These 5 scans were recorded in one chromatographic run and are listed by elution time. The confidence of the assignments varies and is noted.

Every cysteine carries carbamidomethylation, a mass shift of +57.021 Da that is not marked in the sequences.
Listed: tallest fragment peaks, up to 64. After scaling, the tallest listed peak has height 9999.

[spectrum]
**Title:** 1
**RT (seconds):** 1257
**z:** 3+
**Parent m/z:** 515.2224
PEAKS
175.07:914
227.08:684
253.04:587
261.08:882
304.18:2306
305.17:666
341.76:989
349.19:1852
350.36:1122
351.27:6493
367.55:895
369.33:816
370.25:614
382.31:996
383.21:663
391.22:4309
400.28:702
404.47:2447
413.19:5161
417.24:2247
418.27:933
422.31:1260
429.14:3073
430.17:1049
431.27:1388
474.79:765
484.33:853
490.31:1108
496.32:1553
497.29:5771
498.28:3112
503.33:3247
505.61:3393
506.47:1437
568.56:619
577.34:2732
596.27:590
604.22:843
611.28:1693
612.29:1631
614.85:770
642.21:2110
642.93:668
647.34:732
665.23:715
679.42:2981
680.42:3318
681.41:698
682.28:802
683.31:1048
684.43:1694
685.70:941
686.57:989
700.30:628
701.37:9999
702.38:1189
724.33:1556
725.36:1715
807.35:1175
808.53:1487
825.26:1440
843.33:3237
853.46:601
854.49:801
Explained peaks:
175.07: y1 +R
304.18: y2 +E
391.22: y3 +S
490.31: y4 +V
604.22: y5 +N
701.37: y6 +P
351.27: y6++
431.27: y7++ +C
474.79: y8++ +S
642.21: y11++ +FTS
261.08: b2 +ME
596.27: b5 +FTS
683.31: b6 +S
843.33: b7 +C
577.34: b10++ +PNV
665.23: b6-H2O
413.19: b7-H2O++
422.31: b7++ or y7-H2O++
702.38: y6 isotope
Plausible peptides: {"MEFTSSCPNVSER": 0.99}
Molecular formula: C62H98N18O24S2 | Monoisotopic mass: 1542.6443 Da | Bond coverage: 9 of 12 | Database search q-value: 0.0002 | Protein match: Beta-crystallin A3 (Cryba1, P14881) | Observed mass: 1542.645 Da

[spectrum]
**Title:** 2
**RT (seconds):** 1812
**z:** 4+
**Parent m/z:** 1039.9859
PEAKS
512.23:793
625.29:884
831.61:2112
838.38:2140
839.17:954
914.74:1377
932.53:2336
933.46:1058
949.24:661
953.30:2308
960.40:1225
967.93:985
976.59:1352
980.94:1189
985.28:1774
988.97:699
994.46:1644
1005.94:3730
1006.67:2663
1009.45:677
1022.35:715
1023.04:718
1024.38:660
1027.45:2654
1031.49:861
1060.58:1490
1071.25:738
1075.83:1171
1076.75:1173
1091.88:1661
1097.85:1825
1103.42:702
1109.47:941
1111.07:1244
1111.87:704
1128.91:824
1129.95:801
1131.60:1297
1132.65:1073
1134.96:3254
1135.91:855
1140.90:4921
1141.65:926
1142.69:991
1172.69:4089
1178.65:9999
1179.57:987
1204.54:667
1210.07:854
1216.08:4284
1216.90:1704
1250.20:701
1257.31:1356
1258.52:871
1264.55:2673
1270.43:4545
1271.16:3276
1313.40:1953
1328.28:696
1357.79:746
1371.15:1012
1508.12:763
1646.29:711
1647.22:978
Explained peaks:
831.61: y7
932.53: y8 +T
1060.58: y9 +Q
1131.60: y10 +A
1111.07: y18++
838.38: y20+++ +YK
1371.15: y23++ +GGD
914.74: y23+++
1508.12: y25++ +HH
1005.94: y25+++
1097.85: y27+++ +CD
1140.90: y28+++ +E
1178.65: y29+++ +L
1216.08: y30+++ +I
1270.43: y31+++ +Y
512.23: b4
625.29: b5 +I
1027.45: b8 +LEC
1142.69: b9 +D
1009.45: b8-H2O
933.46: y8 isotope
1132.65: y10 isotope
Plausible peptides: {"GYQYILECDHHGGDYKHWREWGTHAQTSQIQSIR": 0.99}
Molecular formula: C183H262N56O55S | Monoisotopic mass: 4155.9147 Da | Bond coverage: 14 of 33 | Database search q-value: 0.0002 | Protein match: Beta-crystallin A3 (Cryba1, P14881) | Observed mass: 4155.914 Da

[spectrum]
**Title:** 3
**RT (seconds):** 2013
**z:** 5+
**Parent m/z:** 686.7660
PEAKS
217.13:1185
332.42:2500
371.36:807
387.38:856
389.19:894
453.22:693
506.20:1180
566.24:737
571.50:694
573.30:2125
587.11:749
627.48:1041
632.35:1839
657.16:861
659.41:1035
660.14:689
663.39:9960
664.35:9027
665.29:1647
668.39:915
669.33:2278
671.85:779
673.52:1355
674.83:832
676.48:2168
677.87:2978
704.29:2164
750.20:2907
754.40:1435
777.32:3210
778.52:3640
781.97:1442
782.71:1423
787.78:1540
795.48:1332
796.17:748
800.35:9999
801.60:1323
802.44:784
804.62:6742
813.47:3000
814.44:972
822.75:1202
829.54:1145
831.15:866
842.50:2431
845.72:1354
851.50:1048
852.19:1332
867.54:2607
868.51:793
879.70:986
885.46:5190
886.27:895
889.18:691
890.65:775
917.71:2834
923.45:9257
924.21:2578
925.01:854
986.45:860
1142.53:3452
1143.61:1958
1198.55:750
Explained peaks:
566.24: y5
663.39: y6 +P
332.42: y6++
777.32: y7 +N
673.52: y17+++
217.13: b2 +TD
704.29: b7
1198.55: b11
674.83: b18+++
885.46: b23+++
923.45: b24+++ +N
573.30: b6-H2O
389.19: y7++ or a4
750.20: b20+++ or b14++
842.50: b8-H2O or b22+++
Plausible peptides: {"TDSLSSLRPIKVDSQEHKIILYENPNFTGK": 0.90}
Molecular formula: C152H245N41O49 | Monoisotopic mass: 3428.7940 Da | Bond coverage: 8 of 29 | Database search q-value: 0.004 | Protein match: Beta-crystallin B2 (Crybb2, P62697) | Observed mass: 3428.794 Da

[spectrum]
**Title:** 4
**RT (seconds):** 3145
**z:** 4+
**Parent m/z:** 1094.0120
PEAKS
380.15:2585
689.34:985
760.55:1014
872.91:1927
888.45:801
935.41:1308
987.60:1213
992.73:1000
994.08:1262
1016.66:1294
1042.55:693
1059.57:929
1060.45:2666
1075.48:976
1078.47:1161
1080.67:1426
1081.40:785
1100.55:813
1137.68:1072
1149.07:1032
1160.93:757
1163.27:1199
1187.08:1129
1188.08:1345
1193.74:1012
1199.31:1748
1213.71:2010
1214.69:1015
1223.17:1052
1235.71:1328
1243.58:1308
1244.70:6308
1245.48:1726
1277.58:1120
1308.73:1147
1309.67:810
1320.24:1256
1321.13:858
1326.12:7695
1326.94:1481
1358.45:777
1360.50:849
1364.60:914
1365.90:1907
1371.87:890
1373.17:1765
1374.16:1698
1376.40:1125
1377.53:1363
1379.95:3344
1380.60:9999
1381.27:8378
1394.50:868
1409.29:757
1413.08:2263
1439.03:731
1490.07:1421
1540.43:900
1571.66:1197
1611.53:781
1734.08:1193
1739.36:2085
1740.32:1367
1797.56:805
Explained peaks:
689.34: y6
760.55: y7 +A
888.45: y8 +K
935.41: y16++
1163.27: y20++
1244.70: y21++ +Y
1308.73: y22++ +K
872.91: y22+++
1373.17: y23++ +E
1490.07: y25++ +YA
994.08: y25+++
1571.66: y26++ +Y
1326.12: y33+++
1380.60: y34+++ +Y
1394.50: b11
1235.71: y21-H2O++
380.15: b3-H2O
1100.55: b9-H2O
1213.71: b10-H2O
1137.68: b18-H2O++
1187.08: b19-H2O++
1243.58: b20-H2O++
1358.45: b22-H2O++
1439.03: b23-NH3++
1214.69: b10-H2O isotope
Plausible peptides: {"HPYFYAPELLYYAEKYNEVLTQCCTESDKAACLTPK": 0.90}
Molecular formula: C197H290N46O61S3 | Monoisotopic mass: 4372.0167 Da | Bond coverage: 12 of 35 | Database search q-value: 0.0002 | Protein match: Albumin (Alb, P02770) | Observed mass: 4372.019 Da

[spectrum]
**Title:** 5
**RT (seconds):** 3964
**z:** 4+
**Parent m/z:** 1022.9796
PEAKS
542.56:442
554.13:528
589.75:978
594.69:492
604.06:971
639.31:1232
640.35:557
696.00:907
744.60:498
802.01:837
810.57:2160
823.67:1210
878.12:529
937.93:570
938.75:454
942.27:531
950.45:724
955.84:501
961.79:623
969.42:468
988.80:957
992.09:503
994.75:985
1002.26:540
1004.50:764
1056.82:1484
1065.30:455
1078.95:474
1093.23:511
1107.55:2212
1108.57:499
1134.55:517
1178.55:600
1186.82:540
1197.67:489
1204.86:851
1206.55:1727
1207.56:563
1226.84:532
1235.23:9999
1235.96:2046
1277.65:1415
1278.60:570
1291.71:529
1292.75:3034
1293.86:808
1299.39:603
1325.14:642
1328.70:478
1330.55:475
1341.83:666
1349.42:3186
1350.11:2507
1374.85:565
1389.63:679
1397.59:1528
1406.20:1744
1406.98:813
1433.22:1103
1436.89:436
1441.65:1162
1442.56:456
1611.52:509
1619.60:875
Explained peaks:
950.45: y15++
1056.82: y17++ +NV
1235.23: y20++ +PFI
1292.75: y21++ +D
1350.11: y22++ +N
1107.55: b10
1206.55: b11 +V
604.06: b11++
1277.65: b12 +A
639.31: b12++
696.00: b13++ +I
1619.60: b15 +ND
810.57: b15++
1349.42: b24++
1397.59: y23-H2O++
1433.22: y24-H2O++
988.80: b18++ or y25-H2O+++
1108.57: b10 isotope
1207.56: b11 isotope
1278.60: b12 isotope
Plausible peptides: {"AAFSCDKVDIVAINDPFINVNYMVYM[+15.9949]FQYDSTHGK": 0.70, "AAFSCDKVDIVAINDPFINVNYM[+15.9949]VYMFQYDSTHGK": 0.20}
Protein match: glyceraldehyde-3-phosphate dehydrogenase (phosphorylating) (Gapdh, P97617) | Observed mass: 4087.889 Da

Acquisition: Sample species: Rattus norvegicus. The protease used was trypsin. Tandem mass spectra were obtained on LTQ Orbitrap Velos. Fragment tolerance: 0.5 m/z.